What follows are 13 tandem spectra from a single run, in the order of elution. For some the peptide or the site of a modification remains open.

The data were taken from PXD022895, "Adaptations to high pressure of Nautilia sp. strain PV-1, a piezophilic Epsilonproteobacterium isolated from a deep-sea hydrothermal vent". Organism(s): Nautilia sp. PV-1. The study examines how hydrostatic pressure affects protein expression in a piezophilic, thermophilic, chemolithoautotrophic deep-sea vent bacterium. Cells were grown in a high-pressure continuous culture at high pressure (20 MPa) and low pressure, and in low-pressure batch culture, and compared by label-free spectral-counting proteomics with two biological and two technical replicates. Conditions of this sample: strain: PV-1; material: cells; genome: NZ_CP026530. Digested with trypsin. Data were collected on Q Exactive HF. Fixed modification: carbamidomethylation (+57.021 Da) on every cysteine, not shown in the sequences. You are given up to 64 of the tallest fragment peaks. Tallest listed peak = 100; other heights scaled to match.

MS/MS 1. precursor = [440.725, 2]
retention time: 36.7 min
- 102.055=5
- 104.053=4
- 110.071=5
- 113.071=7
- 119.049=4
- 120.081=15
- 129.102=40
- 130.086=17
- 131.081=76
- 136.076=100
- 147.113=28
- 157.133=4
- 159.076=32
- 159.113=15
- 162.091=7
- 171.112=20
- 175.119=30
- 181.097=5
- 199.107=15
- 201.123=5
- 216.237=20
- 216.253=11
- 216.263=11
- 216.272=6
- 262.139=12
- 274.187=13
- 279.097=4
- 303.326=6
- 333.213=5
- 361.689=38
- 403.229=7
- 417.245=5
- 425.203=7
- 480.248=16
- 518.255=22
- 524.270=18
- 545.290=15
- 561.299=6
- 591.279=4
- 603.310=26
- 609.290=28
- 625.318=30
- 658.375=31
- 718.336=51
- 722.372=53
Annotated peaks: {"y1 +K": 147.113, "y2 +D": 262.139, "y3 +Y": 425.203, "y4 +V": 524.270, "y5 +T": 625.318, "y6 +P": 722.372, "y6(2+)": 361.689, "b2 +GT": 159.076, "y1-18": 129.102, "y1-17": 130.086, "a2": 131.081, "int TP-28": 171.112, "int TP-18": 181.097, "int TP": 199.107, "int TV": 201.123, "int YD": 279.097, "imm. Y": 136.076}
Ranking: {"GTPTVYDK": "fairly high"}
Modifications: none | From protein: Thiol:disulfide interchange protein (NAMH_0053, B9L787) | Order not fixed by the main ion series: G1-T2

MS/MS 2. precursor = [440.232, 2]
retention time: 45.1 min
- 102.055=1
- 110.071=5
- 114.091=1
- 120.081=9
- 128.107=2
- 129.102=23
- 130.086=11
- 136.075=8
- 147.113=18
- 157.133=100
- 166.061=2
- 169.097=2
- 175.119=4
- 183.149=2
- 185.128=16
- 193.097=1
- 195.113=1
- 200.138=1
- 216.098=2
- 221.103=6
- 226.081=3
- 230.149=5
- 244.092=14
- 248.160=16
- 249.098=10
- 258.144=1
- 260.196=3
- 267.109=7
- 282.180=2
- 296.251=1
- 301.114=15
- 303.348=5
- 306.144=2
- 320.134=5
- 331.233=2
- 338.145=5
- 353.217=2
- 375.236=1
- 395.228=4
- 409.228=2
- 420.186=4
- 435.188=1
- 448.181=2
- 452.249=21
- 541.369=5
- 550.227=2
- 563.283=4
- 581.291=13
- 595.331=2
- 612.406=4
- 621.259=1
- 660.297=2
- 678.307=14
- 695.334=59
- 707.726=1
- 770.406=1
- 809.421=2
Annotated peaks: {"y1 +K": 147.113, "y2 +T": 248.160, "y3 +F": 395.228, "y4 +G": 452.249, "y5 +E": 581.291, "y6 +N": 695.334, "b2 +AI": 185.128, "y1-18": 129.102, "y1-17": 130.086, "y2-18": 230.149, "y5-18": 563.283, "y6-17": 678.307, "a2": 157.133, "int NE-28": 216.098, "int NE-18": 226.081, "int NE": 244.092, "int NEG": 301.114, "int GFT": 306.144, "int EGFT": 435.188, "int NEGF": 448.181, "imm. E": 102.055, "imm. F": 120.081}
Ranking: {"AINEGFTK": "high"}
Modifications: none | From protein: Aspartate aminotransferase (NAMH_0822, B9L9B7) | Order not fixed by the main ion series: A1-I2

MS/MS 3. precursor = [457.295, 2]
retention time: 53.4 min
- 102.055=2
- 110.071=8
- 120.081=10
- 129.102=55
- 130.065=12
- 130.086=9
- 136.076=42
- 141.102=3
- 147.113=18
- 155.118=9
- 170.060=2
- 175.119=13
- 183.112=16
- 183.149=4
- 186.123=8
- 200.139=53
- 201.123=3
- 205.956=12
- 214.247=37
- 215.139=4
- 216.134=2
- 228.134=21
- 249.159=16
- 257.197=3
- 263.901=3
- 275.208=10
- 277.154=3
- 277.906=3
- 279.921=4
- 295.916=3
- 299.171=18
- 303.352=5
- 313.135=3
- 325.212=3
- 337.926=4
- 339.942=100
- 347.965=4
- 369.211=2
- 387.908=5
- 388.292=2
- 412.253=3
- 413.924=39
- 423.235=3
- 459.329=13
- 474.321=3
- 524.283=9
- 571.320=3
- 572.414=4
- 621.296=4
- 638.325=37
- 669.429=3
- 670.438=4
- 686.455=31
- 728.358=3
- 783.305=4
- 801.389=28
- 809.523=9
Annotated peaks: {"y1 +K": 147.113, "y2 +K": 275.208, "y3 +L": 388.292, "y4 +A": 459.329, "y5 +I": 572.414, "y6 +N": 686.455, "b2 +NI": 228.134, "y1-18": 129.102, "y1-17": 130.086, "y2-18": 257.197, "y6-17": 669.429, "a2": 200.139, "int NIA": 299.171, "int INIA": 412.253}
Ranking: {"NINIALKK": "fairly high"}
Modifications: none | From protein: Selenocysteine-specific elongation factor (selB, B9L5T0) | Order not fixed by the main ion series: N1-I2

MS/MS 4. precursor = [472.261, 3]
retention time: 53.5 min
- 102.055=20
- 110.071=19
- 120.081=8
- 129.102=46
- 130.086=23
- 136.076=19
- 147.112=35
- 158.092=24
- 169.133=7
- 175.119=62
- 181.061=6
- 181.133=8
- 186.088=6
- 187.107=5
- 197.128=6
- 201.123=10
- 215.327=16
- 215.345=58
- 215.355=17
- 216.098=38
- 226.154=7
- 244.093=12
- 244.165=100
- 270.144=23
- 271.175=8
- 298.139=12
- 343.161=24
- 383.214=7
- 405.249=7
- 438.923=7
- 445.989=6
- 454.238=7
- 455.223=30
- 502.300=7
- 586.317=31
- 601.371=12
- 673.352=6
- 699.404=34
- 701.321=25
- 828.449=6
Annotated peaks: {"y1 +K": 147.112, "y2 +P": 244.165, "y6": 701.321, "b3 +KIY": 405.249, "b4 +P": 502.300, "b5 +V": 601.371, "y1-18": 129.102, "y1-17": 130.086, "y2-18": 226.154, "y4-18": 454.238, "y4-17": 455.223, "int IDN": 343.161, "imm. Y": 136.076}
Ranking: {"KIYPVIDNNNPK": "high"}
Modifications: none | From protein: Beta sliding clamp (dnaN, B9L736) | Order not fixed by the main ion series: K1-Y3, D7-N10

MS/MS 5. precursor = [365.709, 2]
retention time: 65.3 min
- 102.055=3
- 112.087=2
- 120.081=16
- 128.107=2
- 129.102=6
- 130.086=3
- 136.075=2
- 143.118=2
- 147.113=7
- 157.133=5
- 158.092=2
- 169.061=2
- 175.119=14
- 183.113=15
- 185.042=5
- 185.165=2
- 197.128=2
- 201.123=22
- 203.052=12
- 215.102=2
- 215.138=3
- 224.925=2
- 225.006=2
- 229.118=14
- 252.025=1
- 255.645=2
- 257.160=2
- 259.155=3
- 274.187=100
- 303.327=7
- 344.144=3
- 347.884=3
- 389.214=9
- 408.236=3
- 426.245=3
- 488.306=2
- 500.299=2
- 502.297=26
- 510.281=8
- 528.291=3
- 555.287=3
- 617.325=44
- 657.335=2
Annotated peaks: -
Ranking: unidentified

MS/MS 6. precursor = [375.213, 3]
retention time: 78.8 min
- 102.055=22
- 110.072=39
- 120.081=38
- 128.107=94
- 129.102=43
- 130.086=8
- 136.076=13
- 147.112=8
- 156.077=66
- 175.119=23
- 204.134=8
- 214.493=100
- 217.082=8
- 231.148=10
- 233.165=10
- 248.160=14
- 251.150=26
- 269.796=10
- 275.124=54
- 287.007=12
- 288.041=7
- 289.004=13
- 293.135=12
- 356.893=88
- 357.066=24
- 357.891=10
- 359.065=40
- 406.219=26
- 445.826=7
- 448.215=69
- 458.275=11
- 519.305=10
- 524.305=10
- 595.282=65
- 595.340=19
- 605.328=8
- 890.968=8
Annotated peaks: {"y1 +H": 156.077, "y2 +H": 293.135, "y3 +L": 406.219, "y4 +I": 519.305, "b5": 605.328, "y2-18": 275.124, "b4-18": 458.275, "imm. E": 102.055, "imm. H": 110.072, "imm. F": 120.081}
Ranking: {"KFLSEILHH": "fairly high"}
Modifications: none | From protein: Probable ABC transporter ATP-binding protein PEB1C (NAMH_0585, B9L8P3) | Order not fixed by the main ion series: K1-E5

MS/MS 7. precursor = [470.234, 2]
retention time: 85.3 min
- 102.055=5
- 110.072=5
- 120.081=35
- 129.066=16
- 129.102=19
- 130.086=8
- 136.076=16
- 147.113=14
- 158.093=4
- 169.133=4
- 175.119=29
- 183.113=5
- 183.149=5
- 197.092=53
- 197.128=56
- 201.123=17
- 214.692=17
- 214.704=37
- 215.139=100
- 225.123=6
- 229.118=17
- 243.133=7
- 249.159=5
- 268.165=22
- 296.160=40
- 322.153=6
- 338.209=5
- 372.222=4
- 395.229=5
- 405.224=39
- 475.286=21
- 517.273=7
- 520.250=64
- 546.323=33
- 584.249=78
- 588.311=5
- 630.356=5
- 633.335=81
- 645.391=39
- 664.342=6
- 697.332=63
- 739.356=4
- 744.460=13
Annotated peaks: {"y1 +R": 175.119, "y2 +M(+15.99)": 322.153, "y4 +DF": 584.249, "y5 +L": 697.332, "b2 +EI": 243.133, "y1-17": 158.093, "y3-64": 405.224, "y4-64": 520.250, "y5-64": 633.335, "b2-18": 225.123, "b3-18": 338.209, "a1": 102.055, "a2": 215.139, "imm. F": 120.081}
Ranking: {"EILDFM(+15.99)R": "low"}

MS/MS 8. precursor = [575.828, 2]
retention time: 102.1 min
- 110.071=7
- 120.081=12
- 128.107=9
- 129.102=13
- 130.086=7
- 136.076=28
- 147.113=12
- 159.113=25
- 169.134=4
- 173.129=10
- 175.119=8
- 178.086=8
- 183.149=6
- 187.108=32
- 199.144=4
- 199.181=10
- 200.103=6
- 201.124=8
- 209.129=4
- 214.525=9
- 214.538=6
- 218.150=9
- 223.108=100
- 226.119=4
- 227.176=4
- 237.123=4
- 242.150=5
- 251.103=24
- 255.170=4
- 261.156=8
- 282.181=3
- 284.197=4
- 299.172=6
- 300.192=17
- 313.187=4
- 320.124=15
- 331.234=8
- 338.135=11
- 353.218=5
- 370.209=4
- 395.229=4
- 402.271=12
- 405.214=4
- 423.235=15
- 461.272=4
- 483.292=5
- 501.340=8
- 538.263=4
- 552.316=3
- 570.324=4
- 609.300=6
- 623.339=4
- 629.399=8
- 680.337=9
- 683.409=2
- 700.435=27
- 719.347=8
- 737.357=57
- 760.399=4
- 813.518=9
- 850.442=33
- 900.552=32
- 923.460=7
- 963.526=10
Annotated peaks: {"y1 +K": 147.113, "y2 +A": 218.150, "y3 +I": 331.234, "y4 +A": 402.271, "y5 +V": 501.340, "y6 +Q": 629.399, "y7 +A": 700.435, "y8 +L": 813.518, "y9 +S": 900.552, "b2 +SY": 251.103, "b3 +S": 338.135, "y1-18": 129.102, "y1-17": 130.086, "y2-17": 201.124, "y7-17": 683.409, "b3-18": 320.124, "a2": 223.108, "int AQ": 200.103, "int VAI": 284.197, "int AQV": 299.172, "int LAQ": 313.187, "int AQVA": 370.209, "imm. Y": 136.076}
Ranking: {"SYSLAQVAIAK": "high"}
Modifications: none | From protein: Flagellar hook protein FlgE (flgE, B9L651) | Order not fixed by the main ion series: S1-Y2
Probably co-isolated: SVILGAADTFR [z=2] - y1 175.119, b2 187.108, b3 300.192, y3 423.235, y4 538.263, y5 609.300, y6 680.337, y7 737.357, y8 850.442, y9 963.526

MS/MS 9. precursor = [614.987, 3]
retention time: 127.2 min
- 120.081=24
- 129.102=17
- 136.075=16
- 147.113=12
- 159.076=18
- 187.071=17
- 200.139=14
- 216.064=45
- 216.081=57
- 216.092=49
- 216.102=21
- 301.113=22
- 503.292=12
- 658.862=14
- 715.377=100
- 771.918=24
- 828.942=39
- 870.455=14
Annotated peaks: {"y5": 503.292, "y12(2+)": 715.377, "y13(2+) +I": 771.918, "y14(2+) +N": 828.942, "b2 +DA": 187.071, "b3 +N": 301.113, "a2": 159.076}
Ranking: {"DANINWELRDISLAGR": "fairly high"}
Modifications: none | From protein: Isocitrate dehydrogenase [NADP] (NAMH_1235, B9L5J0) | Order not fixed by the main ion series: D1-A2, N5-I11, S12-R16

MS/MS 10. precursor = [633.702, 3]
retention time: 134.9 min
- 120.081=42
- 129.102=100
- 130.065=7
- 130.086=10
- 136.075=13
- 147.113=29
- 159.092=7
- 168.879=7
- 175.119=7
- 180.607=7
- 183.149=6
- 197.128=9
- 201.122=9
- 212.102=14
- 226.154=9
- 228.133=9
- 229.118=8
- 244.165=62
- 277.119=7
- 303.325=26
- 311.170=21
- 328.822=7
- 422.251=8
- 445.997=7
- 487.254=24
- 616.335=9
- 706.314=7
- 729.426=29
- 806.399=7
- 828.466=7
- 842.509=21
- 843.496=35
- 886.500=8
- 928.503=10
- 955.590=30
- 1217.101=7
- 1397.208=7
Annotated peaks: {"y1 +K": 147.113, "y2 +P": 244.165, "y7": 843.496, "y7(2+)": 422.251, "b8": 928.503, "b14(2+)": 828.466, "y1-18": 129.102, "y1-17": 130.086, "y2-18": 226.154, "y5-17": 616.335, "int PLFE": 487.254, "imm. F": 120.081, "imm. W": 159.092}
Ranking: {"KLNMVWGVKPLFEIPK": "fairly high"}
Modifications: none | From protein: Pyruvate kinase (pyk, B9L8K7) | Order not fixed by the main ion series: K1-V8, P10-I14

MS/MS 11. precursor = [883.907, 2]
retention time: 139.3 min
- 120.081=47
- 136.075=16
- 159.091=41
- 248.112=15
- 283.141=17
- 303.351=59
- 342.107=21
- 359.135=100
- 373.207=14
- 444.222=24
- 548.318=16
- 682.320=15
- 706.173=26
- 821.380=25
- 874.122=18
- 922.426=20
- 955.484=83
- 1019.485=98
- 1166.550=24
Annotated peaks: {"y3 +PEK": 373.207, "y7": 821.380, "y8 +T": 922.426, "y9 +P": 1019.485, "y10 +F": 1166.550, "b3 +WGD": 359.135, "y9-64": 955.484, "imm. F": 120.081, "imm. W": 159.091}
Ranking: {"WGDIEFPTPFGM(+15.99)PEK": "fairly high"}
Modifications: oxidation on M12 | From protein: ATP-citrate synthase (ATP-citrate (Pro-S-)-lyase) (NAMH_0713, B9L916) | Order not fixed by the main ion series: W1-D3, I4-E5, P9-M12, P13-K15

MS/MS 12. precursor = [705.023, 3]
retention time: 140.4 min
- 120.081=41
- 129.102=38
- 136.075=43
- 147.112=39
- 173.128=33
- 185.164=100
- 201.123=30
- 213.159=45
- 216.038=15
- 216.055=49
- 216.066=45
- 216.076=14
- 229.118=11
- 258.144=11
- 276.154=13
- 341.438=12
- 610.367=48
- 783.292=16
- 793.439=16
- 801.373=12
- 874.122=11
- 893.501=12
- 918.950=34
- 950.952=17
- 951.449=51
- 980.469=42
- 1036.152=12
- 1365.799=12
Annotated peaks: -
Ranking: not identified

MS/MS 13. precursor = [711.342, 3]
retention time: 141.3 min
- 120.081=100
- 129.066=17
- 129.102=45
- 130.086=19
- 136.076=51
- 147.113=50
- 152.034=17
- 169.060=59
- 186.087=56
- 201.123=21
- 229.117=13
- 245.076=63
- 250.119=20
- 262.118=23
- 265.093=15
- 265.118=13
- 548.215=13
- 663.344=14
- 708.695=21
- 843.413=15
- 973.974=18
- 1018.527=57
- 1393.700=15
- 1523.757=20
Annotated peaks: -
Ranking: none found